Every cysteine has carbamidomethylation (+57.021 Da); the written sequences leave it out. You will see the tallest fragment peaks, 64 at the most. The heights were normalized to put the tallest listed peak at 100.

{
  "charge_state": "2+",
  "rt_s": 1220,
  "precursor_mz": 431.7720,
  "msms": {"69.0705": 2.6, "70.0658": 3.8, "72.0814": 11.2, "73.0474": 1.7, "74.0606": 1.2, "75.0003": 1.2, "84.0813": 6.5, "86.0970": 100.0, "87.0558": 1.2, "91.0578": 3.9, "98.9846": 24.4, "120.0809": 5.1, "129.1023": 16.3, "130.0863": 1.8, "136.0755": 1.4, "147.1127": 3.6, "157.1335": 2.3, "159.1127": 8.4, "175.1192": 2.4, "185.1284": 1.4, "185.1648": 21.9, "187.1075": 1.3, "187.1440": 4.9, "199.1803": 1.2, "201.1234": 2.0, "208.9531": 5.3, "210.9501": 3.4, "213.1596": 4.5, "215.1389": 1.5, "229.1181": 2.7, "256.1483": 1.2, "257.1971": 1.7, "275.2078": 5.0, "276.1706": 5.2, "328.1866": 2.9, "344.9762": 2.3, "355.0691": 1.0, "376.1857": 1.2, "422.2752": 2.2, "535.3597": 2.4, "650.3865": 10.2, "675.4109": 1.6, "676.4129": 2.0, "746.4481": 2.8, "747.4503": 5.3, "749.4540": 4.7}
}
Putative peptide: LDVFLKK
Certainty: 0.90
Chemical formula: C42H71N9O10; Monoisotopic mass: 861.5324 Da; Precursor error: -3.4 ppm; Observed mass: 861.529 Da; Stretches of unproven order: F4-L5
Marked peaks:
  72.0814 V immonium
  84.0813 K-NH3 immonium
  86.0970 L/I immonium
  120.0809 F immonium
  129.1023 y(1)-H2O
  130.0863 y(1)-NH3
  147.1127 y(1)
  201.1234 a(2)
  229.1181 b(2)
  257.1971 y(2)-H2O
  275.2078 y(2)
  328.1866 b(3)
  535.3597 y(4)
  749.4540 y(6)

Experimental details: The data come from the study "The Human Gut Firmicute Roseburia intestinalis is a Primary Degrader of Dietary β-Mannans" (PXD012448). The specimen is from Roseburia intestinalis L1-82. The sample: strain: L1-82; genome: PRJNA30005; medium: YCFA with 0.5% acetylated galactoglucomannan; time: mid-exponential phase. Digestion enzyme: trypsin. Instrument used: Q Exactive. Fragmentation used: HCD.